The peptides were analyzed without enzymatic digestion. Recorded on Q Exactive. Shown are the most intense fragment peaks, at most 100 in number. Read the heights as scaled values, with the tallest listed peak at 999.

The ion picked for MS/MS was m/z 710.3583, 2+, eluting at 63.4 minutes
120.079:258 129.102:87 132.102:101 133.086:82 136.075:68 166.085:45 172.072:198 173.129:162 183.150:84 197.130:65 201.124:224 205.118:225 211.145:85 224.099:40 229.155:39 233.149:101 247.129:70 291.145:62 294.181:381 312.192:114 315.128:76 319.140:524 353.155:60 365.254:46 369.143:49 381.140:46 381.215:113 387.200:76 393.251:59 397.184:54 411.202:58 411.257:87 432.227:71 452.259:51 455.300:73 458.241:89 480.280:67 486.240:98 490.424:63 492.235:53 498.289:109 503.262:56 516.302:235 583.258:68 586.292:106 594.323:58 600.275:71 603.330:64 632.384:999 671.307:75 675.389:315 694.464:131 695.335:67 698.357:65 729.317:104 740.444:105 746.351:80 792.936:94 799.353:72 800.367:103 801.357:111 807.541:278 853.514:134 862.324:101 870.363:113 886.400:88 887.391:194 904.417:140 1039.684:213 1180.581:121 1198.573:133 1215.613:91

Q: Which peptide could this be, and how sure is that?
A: GNFLANEASPLTVS, 0.99

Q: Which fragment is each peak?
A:
- immonium F, 120.079
- b2, 172.072
- y2, 205.118
- a3, 291.145
- int(PLT-H2O), 294.181
- int(PLT), 312.192
- int(ANE), 315.128
- b3, 319.140
- b4, 432.227
- b5-NH3, 486.240
- y5-H2O, 498.289
- b5, 503.262
- y5, 516.302
- b6-NH3, 600.275
- y6, 603.330
- b7-NH3, 729.317
- b7, 746.351
- b8-NH3, 800.367
- b9-H2O, 886.400
- b9-NH3, 887.391
- b9, 904.417
- b12-NH3, 1198.573
- b12, 1215.613

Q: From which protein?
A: V-type proton ATPase subunit d 1 (ATP6V0D1, P61421), residues 55 to 68.

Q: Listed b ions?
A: b2, b3, b4, b5, b7, b9 and b12.

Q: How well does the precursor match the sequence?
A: Calculated m/z: 710.3594; error: -1.5 ppm.

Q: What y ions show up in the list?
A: y2, y5 and y6.